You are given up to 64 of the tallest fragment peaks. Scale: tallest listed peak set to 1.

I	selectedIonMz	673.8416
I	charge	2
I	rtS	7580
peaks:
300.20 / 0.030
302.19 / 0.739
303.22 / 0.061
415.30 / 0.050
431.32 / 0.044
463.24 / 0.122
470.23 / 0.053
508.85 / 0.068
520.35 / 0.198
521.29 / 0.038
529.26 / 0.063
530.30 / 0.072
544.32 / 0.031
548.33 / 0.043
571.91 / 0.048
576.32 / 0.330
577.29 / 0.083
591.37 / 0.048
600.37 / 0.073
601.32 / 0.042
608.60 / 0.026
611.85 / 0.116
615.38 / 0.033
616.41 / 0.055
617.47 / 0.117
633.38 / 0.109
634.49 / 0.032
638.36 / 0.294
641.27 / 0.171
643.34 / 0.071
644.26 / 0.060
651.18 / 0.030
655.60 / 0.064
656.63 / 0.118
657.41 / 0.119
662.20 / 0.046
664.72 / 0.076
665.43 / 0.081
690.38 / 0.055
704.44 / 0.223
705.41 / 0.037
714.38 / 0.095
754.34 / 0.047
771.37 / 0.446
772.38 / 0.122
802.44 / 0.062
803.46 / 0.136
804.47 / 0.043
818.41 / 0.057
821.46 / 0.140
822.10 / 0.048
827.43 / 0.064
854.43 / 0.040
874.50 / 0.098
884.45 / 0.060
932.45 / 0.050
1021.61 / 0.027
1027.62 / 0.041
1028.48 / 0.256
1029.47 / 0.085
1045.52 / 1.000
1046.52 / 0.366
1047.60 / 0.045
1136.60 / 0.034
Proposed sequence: AIDYINQNLPW
Conf.: 0.99
Mass error: +1.5 ppm
Bonds covered: 7 of 10
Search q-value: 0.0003
Protein: Alpha-2-HS-glycoprotein (AHSG, P02765)
Protein positions: 44-54
Species: Homo sapiens
Peptide ends: one end was not made by the enzyme
Ions assigned: 300.20 (b3) | 302.19 (y2) | 415.30 (y3) | 463.24 (b4) | 529.26 (y4) | 548.33 (a5) | 576.32 (b5) | 577.29 (b5 iso1) | 657.41 (y5) | 690.38 (b6) | 754.34 (y6-NH3) | 771.37 (y6) | 772.38 (y6 iso1) | 818.41 (b7) | 884.45 (y7) | 932.45 (b8) | 1027.62 (b9-H2O) | 1028.48 (b9-NH3) | 1029.47 (b9-NH3 iso1) | 1045.52 (b9) | 1046.52 (b9 iso1)

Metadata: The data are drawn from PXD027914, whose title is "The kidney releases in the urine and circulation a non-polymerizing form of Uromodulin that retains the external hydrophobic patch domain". The biological material was derived from Homo sapiens. The sample: method: Orbitrap Fusion Lumos, chymotrypsin digest, CID. Cleaved with chymotrypsin. Note that fragmentation was by CID. Low-resolution MS/MS; allow 0.5 m/z on fragment masses.